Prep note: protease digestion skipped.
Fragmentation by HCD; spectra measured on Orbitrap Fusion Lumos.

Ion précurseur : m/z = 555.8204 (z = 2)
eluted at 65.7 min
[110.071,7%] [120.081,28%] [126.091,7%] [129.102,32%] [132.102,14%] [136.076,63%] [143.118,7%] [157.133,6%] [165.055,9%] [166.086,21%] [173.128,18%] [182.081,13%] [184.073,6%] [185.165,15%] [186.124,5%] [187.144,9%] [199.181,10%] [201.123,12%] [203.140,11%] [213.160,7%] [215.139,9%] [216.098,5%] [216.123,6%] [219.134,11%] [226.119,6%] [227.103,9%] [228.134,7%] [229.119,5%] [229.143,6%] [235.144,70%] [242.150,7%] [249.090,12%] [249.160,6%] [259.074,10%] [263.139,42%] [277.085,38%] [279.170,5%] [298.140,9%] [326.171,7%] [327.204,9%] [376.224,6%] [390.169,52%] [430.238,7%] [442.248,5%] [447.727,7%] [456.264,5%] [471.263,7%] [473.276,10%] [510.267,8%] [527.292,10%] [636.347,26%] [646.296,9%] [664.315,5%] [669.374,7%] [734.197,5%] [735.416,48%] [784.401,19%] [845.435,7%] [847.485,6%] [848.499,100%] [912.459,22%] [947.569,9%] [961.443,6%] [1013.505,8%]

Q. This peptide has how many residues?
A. Residue count: 9.

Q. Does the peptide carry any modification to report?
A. No reportable modification.

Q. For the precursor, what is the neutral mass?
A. 1109.626 Da [(m/z − 1.00728) × 2].

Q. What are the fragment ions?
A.
y1: 166.086
y5: 636.347
y6: 735.416
y7: 848.499
y8: 947.569
b2: 263.139
b3: 376.224
b8^2+: 473.276
a2: 235.144
int(VI-CO): 185.165
int(VI): 213.160
immonium F: 120.081
immonium Y: 136.076

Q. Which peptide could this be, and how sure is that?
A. YVIVTRNVF
Chance of being right: 99%
Not ruled out: -
Likely interfering peptide: VTQDTFRVF/2 at m/z 556.79, with b2 201.123, y5 669.374, y6 784.401, y7 912.459, y8 1013.505